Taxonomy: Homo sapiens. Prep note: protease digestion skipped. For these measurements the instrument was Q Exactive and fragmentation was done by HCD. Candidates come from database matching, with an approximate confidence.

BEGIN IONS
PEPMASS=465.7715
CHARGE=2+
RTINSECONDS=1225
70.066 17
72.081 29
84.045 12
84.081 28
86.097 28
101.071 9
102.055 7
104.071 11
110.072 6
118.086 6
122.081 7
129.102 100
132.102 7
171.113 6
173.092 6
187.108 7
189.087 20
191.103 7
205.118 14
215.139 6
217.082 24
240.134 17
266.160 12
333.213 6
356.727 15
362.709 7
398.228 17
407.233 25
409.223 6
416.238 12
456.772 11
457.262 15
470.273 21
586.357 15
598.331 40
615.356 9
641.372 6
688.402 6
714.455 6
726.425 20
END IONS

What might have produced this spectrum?
  REAIQKSV, 95%

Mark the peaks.
imm(V) 72.081 | imm(E-H2O) 84.045 | imm(K-NH3) 84.081 | imm(L/I) 86.097 | imm(Q) 101.071 | imm(E) 102.055 | y1 118.086 | y2-H2O 187.108 | y2 205.118 | y3 333.213 | b7-H2O^2 398.228 | b7^2 407.233 | precursor-H2O^2 456.772 | precursor-NH3^2 457.262 | b4 470.273 | b5 598.331 | b6 726.425

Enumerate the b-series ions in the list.
b4, b5, b6 and b7.

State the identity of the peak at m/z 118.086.
The signal at m/z 118.086 corresponds to y1, namely the last residue (V), charge 1+.